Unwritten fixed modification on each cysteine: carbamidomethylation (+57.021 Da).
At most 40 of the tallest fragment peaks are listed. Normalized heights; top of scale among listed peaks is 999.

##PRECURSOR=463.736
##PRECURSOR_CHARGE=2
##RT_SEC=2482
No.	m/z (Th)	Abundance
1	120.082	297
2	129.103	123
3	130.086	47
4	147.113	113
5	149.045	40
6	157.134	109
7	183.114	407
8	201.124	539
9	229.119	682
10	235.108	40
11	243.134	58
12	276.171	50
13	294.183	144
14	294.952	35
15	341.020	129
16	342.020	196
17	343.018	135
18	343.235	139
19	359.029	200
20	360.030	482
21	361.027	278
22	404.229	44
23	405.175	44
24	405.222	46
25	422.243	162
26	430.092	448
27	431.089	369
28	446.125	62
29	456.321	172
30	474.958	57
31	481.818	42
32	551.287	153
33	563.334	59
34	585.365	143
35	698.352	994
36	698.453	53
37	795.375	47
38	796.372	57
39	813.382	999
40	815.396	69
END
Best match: IDFEQFK
Confidence: very strong
Elemental formula: C44H63N9O13; Theoretical neutral mass: 925.4545 Da; Share of listed intensity explained: 53%; Backbone bonds with an ion: 6 of 6; From protein: TBC1 domain family member 9 (TBC1D9, Q6ZT07); Measured neutral mass: 925.457 Da; Stretches of unproven order: none
Annotation: {"immonium F": 120.08, "y1-H2O+": 129.10, "y1-NH3+": 130.09, "y1+": 147.11, "a2+": 201.12, "b2+": 229.12, "y2-H2O+": 276.17, "y2+": 294.18, "y3-H2O+": 404.23, "y3+": 422.24, "y4+": 551.29, "y5+": 698.35, "y6-H2O+": 795.38, "y6+": 813.38}

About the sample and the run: The sample derives from Homo sapiens. Digestion protease: trypsin. For these spectra the fragmentation method was HCD.